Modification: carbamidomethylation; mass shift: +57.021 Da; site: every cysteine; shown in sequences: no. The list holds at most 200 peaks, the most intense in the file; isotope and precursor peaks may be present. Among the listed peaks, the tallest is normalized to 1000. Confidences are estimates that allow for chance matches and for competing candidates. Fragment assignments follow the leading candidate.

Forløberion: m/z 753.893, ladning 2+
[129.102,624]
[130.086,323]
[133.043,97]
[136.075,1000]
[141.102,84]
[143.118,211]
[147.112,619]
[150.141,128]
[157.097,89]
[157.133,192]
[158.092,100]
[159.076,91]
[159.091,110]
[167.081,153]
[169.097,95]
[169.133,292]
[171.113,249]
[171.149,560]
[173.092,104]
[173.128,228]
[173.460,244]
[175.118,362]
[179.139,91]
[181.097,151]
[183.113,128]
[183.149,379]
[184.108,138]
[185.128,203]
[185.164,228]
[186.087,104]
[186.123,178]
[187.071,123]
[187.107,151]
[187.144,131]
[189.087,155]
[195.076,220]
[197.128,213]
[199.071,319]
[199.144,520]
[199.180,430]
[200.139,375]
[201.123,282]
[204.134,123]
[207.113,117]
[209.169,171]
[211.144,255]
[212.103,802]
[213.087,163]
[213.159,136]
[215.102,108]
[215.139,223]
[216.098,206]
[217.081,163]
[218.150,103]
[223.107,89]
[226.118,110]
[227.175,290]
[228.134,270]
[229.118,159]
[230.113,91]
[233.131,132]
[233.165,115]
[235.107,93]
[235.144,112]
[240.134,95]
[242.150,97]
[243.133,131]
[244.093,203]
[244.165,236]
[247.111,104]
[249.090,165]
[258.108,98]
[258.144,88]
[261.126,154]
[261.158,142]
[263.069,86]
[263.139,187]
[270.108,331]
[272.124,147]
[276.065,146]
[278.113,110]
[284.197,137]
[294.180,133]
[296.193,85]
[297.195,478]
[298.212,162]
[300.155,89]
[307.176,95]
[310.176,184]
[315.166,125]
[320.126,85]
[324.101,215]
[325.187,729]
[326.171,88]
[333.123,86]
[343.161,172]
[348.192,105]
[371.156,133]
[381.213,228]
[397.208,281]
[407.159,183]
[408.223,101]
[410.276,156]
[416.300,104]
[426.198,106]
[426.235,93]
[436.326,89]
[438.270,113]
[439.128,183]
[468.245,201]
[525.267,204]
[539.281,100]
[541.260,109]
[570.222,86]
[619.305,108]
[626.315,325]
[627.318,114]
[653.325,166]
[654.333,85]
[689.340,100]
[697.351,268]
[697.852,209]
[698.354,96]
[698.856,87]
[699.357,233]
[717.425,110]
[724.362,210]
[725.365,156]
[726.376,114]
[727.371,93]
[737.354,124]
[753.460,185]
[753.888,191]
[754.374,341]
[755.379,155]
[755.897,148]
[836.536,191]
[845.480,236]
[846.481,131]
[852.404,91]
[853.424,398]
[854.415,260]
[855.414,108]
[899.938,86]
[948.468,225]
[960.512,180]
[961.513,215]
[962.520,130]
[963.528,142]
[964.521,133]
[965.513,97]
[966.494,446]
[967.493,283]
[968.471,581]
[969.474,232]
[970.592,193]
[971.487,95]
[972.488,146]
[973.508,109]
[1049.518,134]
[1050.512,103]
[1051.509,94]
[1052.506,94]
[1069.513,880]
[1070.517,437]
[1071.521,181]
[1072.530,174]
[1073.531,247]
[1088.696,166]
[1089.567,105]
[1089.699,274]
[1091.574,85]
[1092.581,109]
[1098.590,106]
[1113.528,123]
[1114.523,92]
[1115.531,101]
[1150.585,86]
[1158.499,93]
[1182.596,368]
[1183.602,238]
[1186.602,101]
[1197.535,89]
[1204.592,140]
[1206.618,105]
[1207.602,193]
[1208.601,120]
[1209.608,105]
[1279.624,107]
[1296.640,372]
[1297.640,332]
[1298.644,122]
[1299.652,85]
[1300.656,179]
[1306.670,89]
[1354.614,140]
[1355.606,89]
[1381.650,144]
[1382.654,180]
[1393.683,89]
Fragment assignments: 147.112 y1+ | 310.176 y2+ | 397.208 y3+ | 525.267 y4+ | 626.315 y5+ | 968.471 y8+ | 1069.513 y9+ | 1182.596 y10+ | 1296.640 y11+ | 1393.683 y12+ | 697.351 y12++ | 211.144 b2+ | 325.187 b3+ | 438.270 b4+ | 129.102 y1-H2O+ | 130.086 y1-NH3+ | 1279.624 y11-NH3+ | 307.176 b3-H2O+ | 183.149 a2+ | 297.195 a3+ | 410.276 a4+ | 753.888 precursor++ | 343.161 internal-DVQ | 426.235 internal-PNLT | 541.260 internal-PNLTD | 136.075 Imm-Y | 627.318 y5+ iso1 | 697.852 y12++ iso1 | 698.354 y12++ iso2 | 698.856 y12++ iso3 | 969.474 y8+ iso1 | 1070.517 y9+ iso1 | 1071.521 y9+ iso2 | 1072.530 y9+ iso3 | 1183.602 y10+ iso1 | 1297.640 y11+ iso1 | 1298.644 y11+ iso2 | 1299.652 y11+ iso3
Peptide: LPNLTDVQTQSYK, very high, 99%
Modified residues: none
Elemental formula: C66H107N17O23
Calculated mass: 1505.7726 Da
Backbone bonds with an ion: 10 of 12

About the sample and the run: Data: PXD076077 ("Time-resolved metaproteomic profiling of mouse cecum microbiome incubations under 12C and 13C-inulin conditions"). Enzyme used for proteolysis: trypsin. Data were collected with HCD fragmentation on Orbitrap Fusion.